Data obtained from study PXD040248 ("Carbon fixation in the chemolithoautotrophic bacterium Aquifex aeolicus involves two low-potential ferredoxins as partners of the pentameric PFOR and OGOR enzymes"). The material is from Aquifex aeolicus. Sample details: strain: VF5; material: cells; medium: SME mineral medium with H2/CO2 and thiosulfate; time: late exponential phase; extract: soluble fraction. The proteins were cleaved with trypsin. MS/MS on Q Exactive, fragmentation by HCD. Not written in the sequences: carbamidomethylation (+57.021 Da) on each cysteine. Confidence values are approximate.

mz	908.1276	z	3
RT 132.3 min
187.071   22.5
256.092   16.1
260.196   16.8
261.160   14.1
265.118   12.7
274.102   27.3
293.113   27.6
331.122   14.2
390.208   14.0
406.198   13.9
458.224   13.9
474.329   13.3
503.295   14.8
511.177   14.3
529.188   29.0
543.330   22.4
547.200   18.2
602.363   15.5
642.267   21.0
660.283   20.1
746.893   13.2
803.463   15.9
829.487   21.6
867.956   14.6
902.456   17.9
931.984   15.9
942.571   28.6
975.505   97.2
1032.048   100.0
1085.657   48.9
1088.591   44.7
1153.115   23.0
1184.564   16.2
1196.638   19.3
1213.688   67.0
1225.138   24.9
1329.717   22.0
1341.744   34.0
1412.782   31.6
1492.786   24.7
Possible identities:
1. SGEGSEILSQELYDEPGKTVETLIK [99%]
Mods: none
Calculated monoisotopic mass: 2721.3596 Da
Explained intensity: 69%
Bond coverage: 13 of 24
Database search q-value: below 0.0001
Protein: Elongation factor Ts (tsf, O66930)
Residues: 113-137
Protein's organism: Aquifex aeolicus
Fragment matches:
187.071   22.5 int(GE)
256.092   16.1 b3-18
260.196   16.8 y2
261.160   14.1 n/a
265.118   12.7 n/a
274.102   27.3 b3
293.113   27.6 n/a
331.122   14.2 b4
390.208   14.0 n/a
406.198   13.9 int(ELY)
458.224   13.9 int(LSQE)
474.329   13.3 y4
503.295   14.8 n/a
511.177   14.3 n/a
529.188   29.0 b6-18
543.330   22.4 y10^2+
547.200   18.2 b6
602.363   15.5 n/a
642.267   21.0 b7-18
660.283   20.1 b7
746.893   13.2 y13^2+
803.463   15.9 n/a
829.487   21.6 n/a
867.956   14.6 y15^2+
902.456   17.9 precursor-17^3+
931.984   15.9 y16^2+
942.571   28.6 n/a
975.505   97.2 y17^2+
1032.048   100.0 y18^2+
1085.657   48.9 y10
1088.591   44.7 y19^2+
1153.115   23.0 y20^2+
1184.564   16.2 n/a
1196.638   19.3 y21^2+
1213.688   67.0 n/a
1225.138   24.9 y22^2+
1329.717   22.0 y12
1341.744   34.0 n/a
1412.782   31.6 n/a
1492.786   24.7 y13